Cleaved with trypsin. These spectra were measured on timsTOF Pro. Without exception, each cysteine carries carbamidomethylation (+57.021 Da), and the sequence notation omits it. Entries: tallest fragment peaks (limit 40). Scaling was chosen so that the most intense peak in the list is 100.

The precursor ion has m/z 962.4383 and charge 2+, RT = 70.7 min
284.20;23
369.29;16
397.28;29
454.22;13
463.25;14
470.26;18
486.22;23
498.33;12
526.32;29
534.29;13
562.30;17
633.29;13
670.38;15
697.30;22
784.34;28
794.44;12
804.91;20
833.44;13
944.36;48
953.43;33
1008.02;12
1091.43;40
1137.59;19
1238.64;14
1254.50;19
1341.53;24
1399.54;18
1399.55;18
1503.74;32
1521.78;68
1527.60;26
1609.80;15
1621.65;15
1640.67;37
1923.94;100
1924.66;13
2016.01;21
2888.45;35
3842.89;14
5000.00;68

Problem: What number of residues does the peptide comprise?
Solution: Residue count: 16.

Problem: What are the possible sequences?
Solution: LGILEGSYFCSQDCFK
Confidence: very strong, 99%

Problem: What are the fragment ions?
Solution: 284.20 b(3); 369.29 a(4); 397.28 b(4); 498.33 a(5); 526.32 b(5); 670.38 b(7); 697.30 y(5); 784.34 y(6); 833.44 b(8); 944.36 y(7); 953.43 prec-H2O^2; 1091.43 y(8); 1254.50 y(9); 1341.53 y(10); 1527.60 y(12); 1640.67 y(13)
Likely interfering peptide: ESVSPWTGASQFLATTNK (2+, m/z 962.48): 463.25 y(4); 534.29 y(5); 794.44 y(7); 1137.59 y(11); 1238.64 y(12); 1521.78 y(14)